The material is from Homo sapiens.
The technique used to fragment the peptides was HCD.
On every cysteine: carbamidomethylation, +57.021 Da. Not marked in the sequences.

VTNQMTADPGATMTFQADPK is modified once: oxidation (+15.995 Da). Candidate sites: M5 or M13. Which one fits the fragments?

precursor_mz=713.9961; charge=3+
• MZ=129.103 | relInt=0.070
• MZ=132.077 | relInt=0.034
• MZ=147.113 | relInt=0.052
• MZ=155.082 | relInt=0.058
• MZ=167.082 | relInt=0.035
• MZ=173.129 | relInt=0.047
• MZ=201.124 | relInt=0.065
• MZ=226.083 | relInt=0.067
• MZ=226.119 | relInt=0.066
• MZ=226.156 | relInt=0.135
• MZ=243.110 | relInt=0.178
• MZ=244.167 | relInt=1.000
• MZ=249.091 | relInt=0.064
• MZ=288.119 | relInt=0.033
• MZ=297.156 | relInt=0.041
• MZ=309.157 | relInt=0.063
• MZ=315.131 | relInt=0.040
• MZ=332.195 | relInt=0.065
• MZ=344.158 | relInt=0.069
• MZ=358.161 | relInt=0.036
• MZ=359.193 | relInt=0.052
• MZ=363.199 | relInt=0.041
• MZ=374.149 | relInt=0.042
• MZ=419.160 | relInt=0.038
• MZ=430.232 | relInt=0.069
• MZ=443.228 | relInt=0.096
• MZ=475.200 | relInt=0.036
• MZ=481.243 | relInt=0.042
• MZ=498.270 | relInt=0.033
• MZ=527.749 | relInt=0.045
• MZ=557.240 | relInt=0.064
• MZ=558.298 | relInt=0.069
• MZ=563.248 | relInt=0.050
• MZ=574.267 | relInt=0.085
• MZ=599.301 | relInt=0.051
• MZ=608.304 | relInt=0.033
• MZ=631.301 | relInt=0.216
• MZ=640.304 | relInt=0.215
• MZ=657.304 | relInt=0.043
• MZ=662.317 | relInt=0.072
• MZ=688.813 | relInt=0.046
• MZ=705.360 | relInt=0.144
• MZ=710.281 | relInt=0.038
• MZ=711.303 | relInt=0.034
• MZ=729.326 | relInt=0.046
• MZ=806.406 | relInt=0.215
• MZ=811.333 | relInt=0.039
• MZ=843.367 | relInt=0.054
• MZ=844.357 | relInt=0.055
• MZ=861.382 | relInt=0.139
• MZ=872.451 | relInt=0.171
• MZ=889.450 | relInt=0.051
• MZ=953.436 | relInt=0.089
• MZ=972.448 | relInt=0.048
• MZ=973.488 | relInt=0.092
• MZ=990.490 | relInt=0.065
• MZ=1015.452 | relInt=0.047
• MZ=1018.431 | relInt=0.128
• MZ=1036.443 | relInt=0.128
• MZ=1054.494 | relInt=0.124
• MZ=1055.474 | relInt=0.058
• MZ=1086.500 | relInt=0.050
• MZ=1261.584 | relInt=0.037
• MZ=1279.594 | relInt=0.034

M13 bears the modification, and the peptide is VTNQMTADPGATM(ox)TFQADPK. The evidence from y12++ at 640.304, b8 at 861.382 and y9 at 1054.494 fits M13 and not M5.

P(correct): 0.99
Marked peaks: [(129.103, "y1-H2O"), (147.113, "y1"), (155.082, "internal-PG"), (173.129, "a2"), (201.124, "b2"), (226.119, "internal-PGA"), (226.156, "y2-H2O"), (243.110, "internal-NQ"), (244.167, "y2"), (249.091, "internal-TM(ox)"), (288.119, "internal-TAD"), (297.156, "b3-H2O"), (315.131, "internal-QAD"), (344.158, "internal-TNQ"), (359.193, "y3"), (374.149, "internal-NQM"), (419.160, "internal-MTAD"), (430.232, "y4"), (443.228, "b4"), (475.200, "internal-TNQM"), (527.749, "y9++"), (557.240, "b5-NH3"), (558.298, "y5"), (574.267, "b5"), (608.304, "y12-CH4SO++"), (631.301, "y12-H2O++"), (640.304, "y12++"), (657.304, "b6-H2O"), (688.813, "y13-H2O++"), (705.360, "y6"), (729.326, "b7-NH3"), (806.406, "y7"), (843.367, "b8-H2O"), (844.357, "b8-NH3"), (861.382, "b8"), (889.450, "y8-CH4SO"), (953.436, "y8"), (990.490, "y9-CH4SO"), (1015.452, "b10"), (1054.494, "y9"), (1086.500, "b11"), (1261.584, "y12-H2O"), (1279.594, "y12")]